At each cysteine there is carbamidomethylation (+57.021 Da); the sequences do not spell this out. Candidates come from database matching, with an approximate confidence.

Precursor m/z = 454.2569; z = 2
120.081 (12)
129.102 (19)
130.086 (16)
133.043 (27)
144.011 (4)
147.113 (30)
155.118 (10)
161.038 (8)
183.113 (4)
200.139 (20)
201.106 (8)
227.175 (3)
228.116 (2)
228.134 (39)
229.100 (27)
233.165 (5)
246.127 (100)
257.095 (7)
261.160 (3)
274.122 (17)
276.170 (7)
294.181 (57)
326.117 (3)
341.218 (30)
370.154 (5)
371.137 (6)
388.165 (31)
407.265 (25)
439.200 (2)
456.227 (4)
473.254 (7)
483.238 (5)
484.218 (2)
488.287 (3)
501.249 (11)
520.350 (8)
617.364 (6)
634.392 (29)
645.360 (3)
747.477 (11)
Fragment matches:
- y1, 147.113
- y2, 294.181
- y3, 407.265
- y4, 520.350
- y5, 634.392
- y6, 747.477
- b2, 274.122
- b3, 388.165
- b4, 501.249
- y1-H2O, 129.102
- y1-NH3, 130.086
- y2-H2O, 276.170
- y5-NH3, 617.364
- b3-H2O, 370.154
- b3-NH3, 371.137
- b4-H2O, 483.238
- b4-NH3, 484.218
- a1, 133.043
- a2, 246.127
- a4, 473.254
- int(LN-CO), 200.139
- int(II), 227.175
- int(LN), 228.134
- int(IF-CO), 233.165
- int(IF), 261.160
- int(LNI), 341.218
- int(NIIF), 488.287
- immonium F, 120.081
Interpretation: CLNIIFK
Estimated probability: 99%
Modifications: only the fixed ones | Share of listed intensity explained: 87% | Bonds covered: 6 of 6 | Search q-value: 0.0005 | Order not shown by the fragments: none

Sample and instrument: Enzyme used for proteolysis: trypsin. MS/MS acquired on Orbitrap Fusion.